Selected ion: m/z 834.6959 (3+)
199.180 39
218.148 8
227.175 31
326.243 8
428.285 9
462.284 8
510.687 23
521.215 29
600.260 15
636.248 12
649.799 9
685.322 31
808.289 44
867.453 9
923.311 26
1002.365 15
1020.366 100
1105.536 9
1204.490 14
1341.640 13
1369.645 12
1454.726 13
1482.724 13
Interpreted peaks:
1020.366,y9+
808.289,y7+
685.322,b12++
521.215,y4+
923.311,y8+
510.687,y9++
1002.365,y9-H2O+
600.260,b10++
1204.490,y11+
1341.640,a12+
1454.726,a13+
1482.724,b13+
636.248,y5+
1369.645,b12+
649.799,b11++
867.453,b7+
Peptide: ERFPSLHGDC[Carbamidomethyl]VALPN[Deamidated]GDDGEC[Carbamidomethyl]R
Assignment confidence: 0.90
Matched intensity: 77%

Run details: Digestion was done with trypsin. Tandem mass spectra were obtained on Q Exactive Plus.